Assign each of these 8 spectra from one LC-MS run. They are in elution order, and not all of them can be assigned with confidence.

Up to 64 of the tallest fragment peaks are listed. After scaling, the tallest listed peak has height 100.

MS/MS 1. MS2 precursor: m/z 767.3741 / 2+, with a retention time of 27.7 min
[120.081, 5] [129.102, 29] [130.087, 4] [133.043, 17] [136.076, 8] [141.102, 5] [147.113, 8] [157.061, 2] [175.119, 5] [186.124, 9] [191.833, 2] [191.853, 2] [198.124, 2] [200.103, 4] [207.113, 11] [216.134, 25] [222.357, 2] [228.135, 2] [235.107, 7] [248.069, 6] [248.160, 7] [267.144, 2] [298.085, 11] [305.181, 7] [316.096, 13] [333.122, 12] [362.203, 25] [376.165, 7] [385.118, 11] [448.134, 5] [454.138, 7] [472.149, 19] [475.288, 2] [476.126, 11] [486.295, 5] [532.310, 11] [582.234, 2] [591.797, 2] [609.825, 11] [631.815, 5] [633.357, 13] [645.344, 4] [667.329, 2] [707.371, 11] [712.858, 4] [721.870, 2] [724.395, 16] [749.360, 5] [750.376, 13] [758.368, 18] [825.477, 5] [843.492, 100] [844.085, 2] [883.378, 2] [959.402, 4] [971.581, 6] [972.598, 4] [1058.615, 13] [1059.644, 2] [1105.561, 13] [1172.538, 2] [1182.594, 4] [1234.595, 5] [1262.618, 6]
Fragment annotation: 129.10 is y1-H2O, 130.09 is y1-NH3, 133.04 is C(cam) immonium, 147.11 is y1, 198.12 is internal-SK-H2O, 216.13 is internal-SK, 228.14 is internal-GIG, 248.07 is internal-C(+57.02)S, 248.16 is y2, 298.09 is b3-H2O, 305.18 is y3, 316.10 is b3, 333.12 is internal-TAC(+57.02), 362.20 is y4, 376.17 is internal-C(+57.02)SK, 448.13 is a4, 475.29 is y5, 476.13 is b4, 486.30 is y10++, 532.31 is y6, 609.83 is y12++, 633.36 is y7, 645.34 is y13++, 758.37 is parent-H2O++, 825.48 is y9-H2O, 843.49 is y9, 883.38 is b8-H2O, 971.58 is y10, 1058.62 is y11, 1172.54 is b11
Possible identities:
- C(+39.99)TAC(+57.02)SKPITGIGGTK, probability 75%

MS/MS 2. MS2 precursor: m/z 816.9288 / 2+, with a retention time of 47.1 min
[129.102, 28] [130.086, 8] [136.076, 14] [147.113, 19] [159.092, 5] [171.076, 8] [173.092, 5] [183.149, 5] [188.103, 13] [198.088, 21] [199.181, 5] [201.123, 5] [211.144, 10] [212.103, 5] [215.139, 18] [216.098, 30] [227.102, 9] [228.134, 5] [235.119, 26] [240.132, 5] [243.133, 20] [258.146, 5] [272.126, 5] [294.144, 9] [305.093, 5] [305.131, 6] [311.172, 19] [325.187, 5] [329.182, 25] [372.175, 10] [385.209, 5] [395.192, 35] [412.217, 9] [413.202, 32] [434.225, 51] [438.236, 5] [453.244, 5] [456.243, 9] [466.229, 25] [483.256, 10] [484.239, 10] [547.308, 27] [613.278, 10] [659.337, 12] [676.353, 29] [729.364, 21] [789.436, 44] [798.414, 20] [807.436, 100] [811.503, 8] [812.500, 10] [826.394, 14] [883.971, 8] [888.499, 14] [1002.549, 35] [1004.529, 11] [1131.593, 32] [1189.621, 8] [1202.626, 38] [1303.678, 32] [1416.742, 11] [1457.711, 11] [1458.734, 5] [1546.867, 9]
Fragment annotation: 129.10 is y1-H2O, 130.09 is y1-NH3, 147.11 is y1, 173.09 is internal-TA, 188.10 is a2, 198.09 is b2-H2O, 201.12 is internal-SL, 215.14 is internal-LT, 216.10 is b2, 243.13 is internal-IE, 258.15 is y2-H2O, 311.17 is b3-H2O, 329.18 is b3, 412.22 is b4-H2O, 413.20 is b4-NH3, 434.23 is y4, 456.24 is internal-ENVI, 483.26 is b5-H2O, 484.24 is b5-NH3, 547.31 is y5, 613.28 is b6-NH3, 676.35 is y6, 789.44 is y7, 826.39 is b8-NH3, 888.50 is y8, 1002.55 is y9, 1131.59 is y10, 1202.63 is y11, 1303.68 is y12
Possible identities:
- QSLTAENVIEIGTEK selected as M+1, probability 99%
Mods: none
Share of listed intensity explained: 58%
Protein match: Glucosylceramidase (PSYICH_LOCUS5374, A0A9P0CJM0)
Position in protein: 82-96
Order taken from the database: Q1-S2, G12-E14

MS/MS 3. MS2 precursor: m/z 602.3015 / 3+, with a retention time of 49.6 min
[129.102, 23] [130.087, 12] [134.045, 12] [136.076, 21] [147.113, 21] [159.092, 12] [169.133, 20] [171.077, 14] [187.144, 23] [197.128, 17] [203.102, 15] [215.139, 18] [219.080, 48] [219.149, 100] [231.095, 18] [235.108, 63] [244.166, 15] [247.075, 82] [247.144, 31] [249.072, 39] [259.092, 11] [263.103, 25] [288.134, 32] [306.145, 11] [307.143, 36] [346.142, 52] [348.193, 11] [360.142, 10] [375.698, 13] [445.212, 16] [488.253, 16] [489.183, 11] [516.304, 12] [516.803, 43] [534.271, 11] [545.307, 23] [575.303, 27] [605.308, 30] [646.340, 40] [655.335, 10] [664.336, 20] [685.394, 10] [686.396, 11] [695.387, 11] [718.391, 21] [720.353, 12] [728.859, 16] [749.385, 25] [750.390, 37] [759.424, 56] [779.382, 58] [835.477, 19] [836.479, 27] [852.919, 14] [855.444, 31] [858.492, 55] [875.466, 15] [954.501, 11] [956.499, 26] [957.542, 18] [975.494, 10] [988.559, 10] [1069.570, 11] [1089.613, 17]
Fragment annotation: 129.10 is y1-H2O, 130.09 is y1-NH3, 147.11 is y1, 219.15 is a2, 247.14 is b2, 307.14 is y2, 348.19 is b3, 360.14 is internal-TEE, 489.18 is internal-TEEE, 534.27 is y4, 605.31 is y5, 655.34 is y11-H2O++, 664.34 is y11++, 718.39 is y6, 728.86 is y12++, 749.39 is b13++, 779.38 is y13++, 852.92 is y14++, 855.44 is y7, 956.50 is y8
Possible identities:
- VFTEEELTHIANLC(+57.02)K selected as M+1, probability 99%
Mods: carbamidomethylation on C14
Share of listed intensity explained: 33%
Protein match: Aminotransferase class I/classII large domain-containing protein (PSYICH_LOCUS2442, A0A9P0G679)
Position in protein: 225-239
Order taken from the database: E5-L7, N12-L13

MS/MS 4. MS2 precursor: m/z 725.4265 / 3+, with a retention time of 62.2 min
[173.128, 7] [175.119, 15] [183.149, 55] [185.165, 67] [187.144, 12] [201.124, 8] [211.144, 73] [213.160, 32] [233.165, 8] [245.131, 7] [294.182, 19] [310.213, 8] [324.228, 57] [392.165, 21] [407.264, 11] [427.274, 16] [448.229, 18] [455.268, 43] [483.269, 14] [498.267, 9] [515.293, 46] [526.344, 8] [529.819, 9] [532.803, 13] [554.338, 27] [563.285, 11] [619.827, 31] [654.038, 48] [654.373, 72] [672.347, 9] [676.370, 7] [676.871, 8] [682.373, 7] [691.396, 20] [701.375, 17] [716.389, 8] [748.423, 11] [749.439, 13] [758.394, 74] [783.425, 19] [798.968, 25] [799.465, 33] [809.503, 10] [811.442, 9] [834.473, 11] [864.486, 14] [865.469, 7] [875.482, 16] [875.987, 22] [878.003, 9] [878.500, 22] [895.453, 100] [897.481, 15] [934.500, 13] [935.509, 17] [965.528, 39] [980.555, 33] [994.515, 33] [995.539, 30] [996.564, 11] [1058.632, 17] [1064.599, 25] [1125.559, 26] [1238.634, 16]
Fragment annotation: 185.17 is a2, 213.16 is b2, 294.18 is y2, 310.21 is b3, 407.26 is y3, 483.27 is y8++, 532.80 is y9++, 654.04 is y17+++, 654.37 is y17+++ 13C, 811.44 is y14++, 864.49 is y7, 875.48 is y15++, 875.99 is y15++ 13C, 965.53 is y8, 980.56 is y17++, 1064.60 is y9
Possible identities:
- VLPLKDVETIVTDDKVIFK selected as M+2, probability 99%
Mods: none
Share of listed intensity explained: 29%
Protein match: non-specific serine/threonine protein kinase (PSYICH_LOCUS4557, A0A9P0CR31)
Position in protein: 2011-2029
Order taken from the database: V1-L2, D6-I10, D13-V16, F18-K19

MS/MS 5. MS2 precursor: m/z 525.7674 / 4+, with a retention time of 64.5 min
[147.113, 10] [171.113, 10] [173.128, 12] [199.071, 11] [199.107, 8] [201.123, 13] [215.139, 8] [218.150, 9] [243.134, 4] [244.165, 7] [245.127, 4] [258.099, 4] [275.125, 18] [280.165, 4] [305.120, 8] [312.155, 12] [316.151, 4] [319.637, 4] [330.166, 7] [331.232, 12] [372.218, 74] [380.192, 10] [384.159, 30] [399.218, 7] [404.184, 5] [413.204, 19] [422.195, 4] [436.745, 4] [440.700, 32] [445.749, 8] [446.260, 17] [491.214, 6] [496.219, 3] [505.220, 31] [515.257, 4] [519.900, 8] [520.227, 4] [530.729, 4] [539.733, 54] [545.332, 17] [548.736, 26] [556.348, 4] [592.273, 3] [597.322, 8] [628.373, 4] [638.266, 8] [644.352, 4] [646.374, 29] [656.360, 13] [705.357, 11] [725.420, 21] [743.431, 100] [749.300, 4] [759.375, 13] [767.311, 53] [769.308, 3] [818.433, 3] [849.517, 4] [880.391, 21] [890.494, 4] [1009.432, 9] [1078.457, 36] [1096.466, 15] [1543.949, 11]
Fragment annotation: 147.11 is y1, 171.11 is internal-PT-CO, 199.11 is internal-PT, 201.12 is y2-NH3, 215.14 is internal-EL-CO, 218.15 is y2, 243.13 is internal-EL, 245.13 is internal-FP, 275.13 is b2, 312.16 is internal-LES-H2O, 316.15 is internal-TVD, 319.64 is b5++, 330.17 is internal-LES, 331.23 is y3, 372.22 is y7++, 384.16 is b6++, 404.18 is b3-H2O, 413.20 is internal-PTVD, 422.20 is b3, 436.75 is y8-H2O++, 440.70 is b7++, 445.75 is y8++, 446.26 is y4, 491.21 is b4-H2O, 496.22 is b8-H2O++, 505.22 is b8++, 539.73 is b9-H2O++, 545.33 is y5, 548.74 is b9++, 597.32 is internal-PTVDLA, 628.37 is y6-H2O, 638.27 is b5, 646.37 is y6, 725.42 is y7-H2O, 743.43 is y7, 749.30 is b6-H2O, 767.31 is b6, 880.39 is b7, 890.49 is y8, 1009.43 is b8, 1078.46 is b9-H2O, 1096.47 is b9
Possible identities:
- HHFSEELESLFPTVDLAK selected as M+1, probability 99%
Mods: none
Share of listed intensity explained: 83%
Protein match: MICOS complex subunit MIC60 (PSYICH_LOCUS14393, A0A9P0D8Y2)
Position in protein: 344-361
Order taken from the database: S4-E5

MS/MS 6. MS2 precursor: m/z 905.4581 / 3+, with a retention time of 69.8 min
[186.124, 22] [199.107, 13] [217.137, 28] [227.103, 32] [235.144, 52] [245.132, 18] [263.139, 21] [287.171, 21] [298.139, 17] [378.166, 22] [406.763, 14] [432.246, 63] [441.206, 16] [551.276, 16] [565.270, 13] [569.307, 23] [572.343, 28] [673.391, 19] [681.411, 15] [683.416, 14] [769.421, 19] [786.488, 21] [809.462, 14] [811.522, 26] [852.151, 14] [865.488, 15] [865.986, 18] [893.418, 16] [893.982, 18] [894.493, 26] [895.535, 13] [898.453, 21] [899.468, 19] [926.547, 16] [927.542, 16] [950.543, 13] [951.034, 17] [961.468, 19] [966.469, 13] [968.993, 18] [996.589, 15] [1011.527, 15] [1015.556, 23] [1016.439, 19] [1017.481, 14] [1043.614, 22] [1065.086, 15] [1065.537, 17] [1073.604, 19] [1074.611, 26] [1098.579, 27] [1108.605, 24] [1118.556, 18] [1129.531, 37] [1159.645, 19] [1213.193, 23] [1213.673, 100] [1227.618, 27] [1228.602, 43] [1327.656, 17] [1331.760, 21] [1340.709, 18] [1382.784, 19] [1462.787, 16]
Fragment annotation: 217.14 is a2, 245.13 is b2, 681.41 is y7, 895.54 is y9, 898.45 is parent-H2O+++, 996.59 is y10, 1159.65 is y11
Possible identities:
- LMSPEAFAEYNGELYTTLHGGVIAK selected as M+3, probability 40%
- LMSPEAFAEYN(+0.98)GELYTTLHGGVIAK selected as M+2, probability 20%
Either deamidation, or the instrument picked a heavier isotope.

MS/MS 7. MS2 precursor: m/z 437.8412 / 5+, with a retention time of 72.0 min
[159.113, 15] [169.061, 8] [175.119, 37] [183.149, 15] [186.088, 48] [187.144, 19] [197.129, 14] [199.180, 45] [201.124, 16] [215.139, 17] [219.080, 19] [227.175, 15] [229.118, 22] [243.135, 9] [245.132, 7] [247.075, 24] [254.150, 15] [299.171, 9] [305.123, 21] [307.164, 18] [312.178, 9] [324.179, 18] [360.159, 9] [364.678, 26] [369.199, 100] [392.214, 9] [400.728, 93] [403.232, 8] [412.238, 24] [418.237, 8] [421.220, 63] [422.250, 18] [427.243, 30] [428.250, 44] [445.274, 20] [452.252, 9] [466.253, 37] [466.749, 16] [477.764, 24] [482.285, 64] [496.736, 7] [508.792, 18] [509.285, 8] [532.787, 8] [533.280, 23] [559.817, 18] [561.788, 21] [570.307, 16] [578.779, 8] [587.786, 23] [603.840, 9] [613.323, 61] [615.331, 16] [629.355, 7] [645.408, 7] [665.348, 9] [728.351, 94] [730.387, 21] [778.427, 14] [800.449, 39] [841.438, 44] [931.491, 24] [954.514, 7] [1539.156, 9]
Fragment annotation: 175.12 is y1, 186.09 is internal-GQ, 199.18 is internal-IL-CO, 201.12 is internal-IS, 215.14 is internal-EI-CO, 219.08 is internal-DM-CO, 227.18 is internal-IL, 229.12 is internal-LD, 243.14 is internal-EI, 245.13 is internal-MI, 247.08 is internal-DM, 299.17 is internal-IGQ, 307.16 is y5++, 312.18 is y2, 360.16 is internal-DMI, 364.68 is y6++, 369.20 is y3, 392.21 is b7-NH3++, 400.73 is b7++, 418.24 is y11+++, 421.22 is y7++, 466.25 is b8++, 477.76 is y8++, 482.29 is y4, 532.79 is y9-H2O++, 533.28 is y14+++, 561.79 is y10-NH3++, 570.31 is y10++, 613.32 is y5, 615.33 is b11++, 728.35 is y6, 800.45 is b7, 841.44 is y7, 931.49 is b8, 954.51 is y8
Possible identities:
- KKEISVDMIGQILDMLGHR selected as M+2, probability 99%
Mods: none
Share of listed intensity explained: 71%
Protein match: EF-hand domain-containing protein (PSYICH_LOCUS10773, A0A9P0D503)
Position in protein: 39-57
Order taken from the database: K1-S5, V6-D7, G10-Q11

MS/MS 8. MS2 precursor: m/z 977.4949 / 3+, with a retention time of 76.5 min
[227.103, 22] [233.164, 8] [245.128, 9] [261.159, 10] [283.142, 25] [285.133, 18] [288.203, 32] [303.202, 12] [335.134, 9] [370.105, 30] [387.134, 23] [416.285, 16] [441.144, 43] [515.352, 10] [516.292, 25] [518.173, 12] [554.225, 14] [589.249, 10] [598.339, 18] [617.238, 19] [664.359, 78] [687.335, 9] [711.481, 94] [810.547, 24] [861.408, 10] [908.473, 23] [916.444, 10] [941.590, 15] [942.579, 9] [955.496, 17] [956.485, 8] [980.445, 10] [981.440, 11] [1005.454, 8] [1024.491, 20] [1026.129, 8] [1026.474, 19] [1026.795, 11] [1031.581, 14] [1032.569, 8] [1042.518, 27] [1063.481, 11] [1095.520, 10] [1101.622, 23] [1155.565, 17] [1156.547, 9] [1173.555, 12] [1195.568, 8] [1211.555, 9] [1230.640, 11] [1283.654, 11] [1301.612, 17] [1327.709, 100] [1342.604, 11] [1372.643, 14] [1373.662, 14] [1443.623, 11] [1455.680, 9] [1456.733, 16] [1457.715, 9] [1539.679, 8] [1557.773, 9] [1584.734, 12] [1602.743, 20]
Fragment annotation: 227.10 is internal-EP, 285.13 is b2, 303.20 is y3, 387.13 is internal-PEC(+57.02), 416.29 is y4, 515.35 is y5, 518.17 is internal-PEC(+57.02)M, 598.34 is b5, 617.24 is internal-PEC(+57.02)MV, 664.36 is y12++, 711.48 is y7, 810.55 is y8, 941.59 is y9, 955.50 is b8, 1024.49 is b9-H2O, 1042.52 is b9, 1101.62 is y10, 1155.57 is b10-H2O, 1173.56 is b10, 1230.64 is y11, 1301.61 is b11, 1327.71 is y12, 1372.64 is b12, 1455.68 is b13-H2O, 1456.73 is y13, 1557.77 is y14, 1584.73 is b14-H2O, 1602.74 is b14
Possible identities:
- FHSILIDESMQATEPEC(+57.02)MVPVVLGVK selected as M+1, probability 99%
Mods: carbamidomethylation on C17
Share of listed intensity explained: 59%
Protein match: DNA helicase (PSYICH_LOCUS12011, A0A9P0D4X0)
Position in protein: 607-632
Order taken from the database: F1-H2, S3-L5, I6-E8, P20-V21, G24-K26

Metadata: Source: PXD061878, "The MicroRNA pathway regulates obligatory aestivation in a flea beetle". The sample was obtained from Psylliodes chrysocephalus. Conditions of this sample: material: whole body, adult females (pool of 4). Proteins were cut into peptides with trypsin. MS instrument: Q Exactive | fragmentation: HCD.